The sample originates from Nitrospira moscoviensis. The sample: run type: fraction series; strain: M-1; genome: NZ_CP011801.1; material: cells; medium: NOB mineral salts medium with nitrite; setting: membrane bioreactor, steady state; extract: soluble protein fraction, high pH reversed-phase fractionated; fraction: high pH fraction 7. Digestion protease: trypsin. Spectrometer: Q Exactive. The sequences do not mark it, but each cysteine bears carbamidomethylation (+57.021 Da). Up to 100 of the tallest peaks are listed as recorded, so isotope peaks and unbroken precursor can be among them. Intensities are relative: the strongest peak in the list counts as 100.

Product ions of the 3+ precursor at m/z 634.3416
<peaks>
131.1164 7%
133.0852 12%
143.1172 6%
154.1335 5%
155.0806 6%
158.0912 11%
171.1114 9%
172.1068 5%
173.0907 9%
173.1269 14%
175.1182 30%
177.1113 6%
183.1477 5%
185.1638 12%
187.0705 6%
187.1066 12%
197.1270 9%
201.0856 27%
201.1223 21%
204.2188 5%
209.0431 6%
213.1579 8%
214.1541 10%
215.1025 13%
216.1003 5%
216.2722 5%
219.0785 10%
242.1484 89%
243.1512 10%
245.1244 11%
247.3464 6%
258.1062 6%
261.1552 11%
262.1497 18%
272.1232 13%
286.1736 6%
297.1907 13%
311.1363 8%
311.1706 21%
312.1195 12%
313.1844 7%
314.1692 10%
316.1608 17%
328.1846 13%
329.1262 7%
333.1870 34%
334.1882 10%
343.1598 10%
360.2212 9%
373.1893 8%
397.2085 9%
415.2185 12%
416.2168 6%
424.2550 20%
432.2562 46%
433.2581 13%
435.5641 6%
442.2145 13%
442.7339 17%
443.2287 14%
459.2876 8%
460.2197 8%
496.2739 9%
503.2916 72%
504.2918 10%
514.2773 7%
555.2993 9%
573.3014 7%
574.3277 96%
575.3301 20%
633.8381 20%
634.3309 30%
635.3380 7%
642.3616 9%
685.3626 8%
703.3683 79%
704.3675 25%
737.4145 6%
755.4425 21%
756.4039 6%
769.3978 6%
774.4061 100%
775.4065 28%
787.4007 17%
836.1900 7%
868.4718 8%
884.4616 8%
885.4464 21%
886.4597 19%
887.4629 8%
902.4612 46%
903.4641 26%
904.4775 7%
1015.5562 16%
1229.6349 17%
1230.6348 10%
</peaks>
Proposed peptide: AGIMSIVDVLQAEAAVASR
Assignment confidence: 99%
Mods: none; Theoretical neutral mass: 1900.0088 Da; Mass error: -3.1 ppm; Explained intensity: 75%; Cleavages seen: 16 of 18; Protein match: Putative Outer membrane efflux protein (NITMOv2_3577, A0A0K2GGL0); Position in protein: 250-268; Protein's organism: Nitrospira moscoviensis; Precursor neutral mass: 1900.003 Da; Order not fixed by the main ion series: A1-I3
Interpreted peaks: 143.1172 [internal GI-CO], 158.0912 [y1-NH3], 171.1114 [internal GI], 173.0907 [internal AE-CO], 173.1269 [internal SI-CO], 175.1182 [y1], 185.1638 [internal IV-CO], 187.1066 [internal VD-CO], 201.0856 [internal AE], 201.1223 [internal SI], 213.1579 [internal IV], 214.1541 [a3], 215.1025 [internal VD], 219.0785 [internal MS], 242.1484 [b3], 243.1512 [b3 13C], 245.1244 [y2-NH3], 262.1497 [y2], 272.1232 [internal AEA], 313.1844 [internal LQA], 314.1692 [internal VDV], 316.1608 [y3-NH3], 328.1846 [internal IVD], 333.1870 [y3], 334.1882 [y3 13C], 343.1598 [internal AEAA], 373.1893 [b4], 415.2185 [internal SIVD], 432.2562 [y4], 433.2581 [y4 13C], 442.2145 [b5-H2O], 442.7339 [y9-H2O²⁺], 443.2287 [y9-NH3²⁺], 460.2197 [b5], 503.2916 [y5], 504.2918 [y5 13C], 555.2993 [b6-H2O], 573.3014 [b6], 574.3277 [y6], 575.3301 [y6 13C], 685.3626 [y7-H2O], 703.3683 [y7], 704.3675 [y7 13C], 756.4039 [y8-H2O], 774.4061 [y8], 775.4065 [y8 13C], 787.4007 [b8], 884.4616 [y9-H2O], 885.4464 [y9-NH3], 902.4612 [y9], 903.4641 [y9 13C], 1015.5562 [y10], 1229.6349 [y12], 1230.6348 [y12 13C]